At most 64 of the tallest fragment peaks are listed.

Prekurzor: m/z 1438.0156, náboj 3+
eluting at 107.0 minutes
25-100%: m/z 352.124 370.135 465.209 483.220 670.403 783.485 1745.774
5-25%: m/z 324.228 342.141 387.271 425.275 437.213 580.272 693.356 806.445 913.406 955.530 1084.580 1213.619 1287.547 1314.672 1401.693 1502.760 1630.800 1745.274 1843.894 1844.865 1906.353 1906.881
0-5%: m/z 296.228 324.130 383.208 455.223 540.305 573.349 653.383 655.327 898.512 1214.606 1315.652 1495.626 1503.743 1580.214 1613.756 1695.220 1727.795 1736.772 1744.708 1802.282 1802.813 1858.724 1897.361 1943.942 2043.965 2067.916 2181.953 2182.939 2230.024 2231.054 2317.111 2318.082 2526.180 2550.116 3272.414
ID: ANGGSLPLITDDEESTADAHSWTVVDQTSTEEGDIPWVIR
How sure: good, 90%
Molecular formula: C185H283N49O70; Share of listed intensity explained: 58%; Bond coverage: 15 of 39; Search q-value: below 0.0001; Source protein: K Homology domain-containing protein (SMACR_06322, A0A8S9A2Y0); Position in protein: 1143-1182; Taxon: Sordaria macrospora
Labelled peaks: y3 = 387.271 | y4 = 573.349 | y5 = 670.403 | y6 = 783.485 | y7 = 898.512 | y8 = 955.530 | y9 = 1084.580 | y10 = 1213.619 | y11 = 1314.672 | y12 = 1401.693 | y13 = 1502.760 | y14 = 1630.800 | y17 = 1943.942 | y31^2 = 1745.274 | y34^2 = 1906.881 | y5-NH3 = 653.383 | y14-NH3 = 1613.756 | y15-H2O = 1727.795 | y31-NH3^2 = 1736.772 | b5-NH3 = 370.135 | b6-NH3 = 483.220 | b7-NH3 = 580.272 | b8-NH3 = 693.356 | b9-NH3 = 806.445 | int(DAH) = 324.130 | int(LPL) = 324.228 | int(PWV) = 383.208 | int(PLIT) = 425.275 | int(PLITD) = 540.305 | int(PLITDD) = 655.327

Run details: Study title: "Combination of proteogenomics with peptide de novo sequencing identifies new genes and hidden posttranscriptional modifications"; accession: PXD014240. Organism(s): Sordaria macrospora. Proteogenomics study refining the genome annotation of the model fungus Sordaria macrospora by combining database searches, six-frame translation and de novo peptide sequencing. Wild-type mycelium was grown in different media (BMM, CM, SWG) and for different times (2 to 7 days) to cover developmental and physiological states, including detection of A-to-I RNA editing events. Recorded for this sample: strain: R19027 (wild type); genotype: wild type; genome: PRJNA391581; material: mycelium; time: 7 days; medium: BMM liquid medium; method: trypsin digestion, pH 8. Peptides were generated by digestion with trypsin.